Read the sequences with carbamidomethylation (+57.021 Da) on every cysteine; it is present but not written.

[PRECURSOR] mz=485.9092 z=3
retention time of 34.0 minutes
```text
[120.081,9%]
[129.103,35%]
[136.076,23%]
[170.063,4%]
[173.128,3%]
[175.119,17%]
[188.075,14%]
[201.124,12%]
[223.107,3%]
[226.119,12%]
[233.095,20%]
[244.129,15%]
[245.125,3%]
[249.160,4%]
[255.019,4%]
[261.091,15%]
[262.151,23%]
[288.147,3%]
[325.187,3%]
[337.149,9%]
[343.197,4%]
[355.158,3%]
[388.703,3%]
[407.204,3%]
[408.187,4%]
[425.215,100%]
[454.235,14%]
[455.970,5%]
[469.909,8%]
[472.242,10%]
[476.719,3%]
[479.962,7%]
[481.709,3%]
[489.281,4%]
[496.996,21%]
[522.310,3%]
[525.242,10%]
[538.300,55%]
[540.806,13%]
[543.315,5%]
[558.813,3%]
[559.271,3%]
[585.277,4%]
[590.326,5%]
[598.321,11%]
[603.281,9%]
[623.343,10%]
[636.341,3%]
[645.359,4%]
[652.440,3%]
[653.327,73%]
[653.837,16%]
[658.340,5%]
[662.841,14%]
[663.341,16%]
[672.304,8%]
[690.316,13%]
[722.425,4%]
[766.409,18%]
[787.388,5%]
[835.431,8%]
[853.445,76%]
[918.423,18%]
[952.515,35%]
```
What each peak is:
175.119 → y1
262.151 → y2
425.215 → y3
538.300 → y4
653.327 → y5
766.409 → y6
853.445 → y7
952.515 → y8
540.806 → y9 2+
598.321 → y10 2+
662.841 → y11 2+
261.091 → b2
603.281 → b5
690.316 → b6
918.423 → b8
245.125 → y2-NH3
407.204 → y3-H2O
408.187 → y3-NH3
835.431 → y7-H2O
653.837 → y11-H2O 2+
585.277 → b5-H2O
672.304 → b6-H2O
337.149 → b6-NH3 2+
233.095 → a2
173.128 → internal-SL-CO
201.124 → internal-SL
244.129 → internal-DK
343.197 → internal-DKV
472.242 → internal-EDKV
136.076 → imm. Y
663.341 → y11 2+ M+1
ID: MEDKVSLDIYSR (prob. 0.99)
PTMs: none | Elemental formula: C62H102N16O22S | Calculated mass: 1454.7075 Da | Precursor mass error: -1.2 ppm | Intensity explained: 74% | Bonds covered: 11 of 11 | Taxon: Homo sapiens

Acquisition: Derived from Homo sapiens. Fragmentation was done with HCD.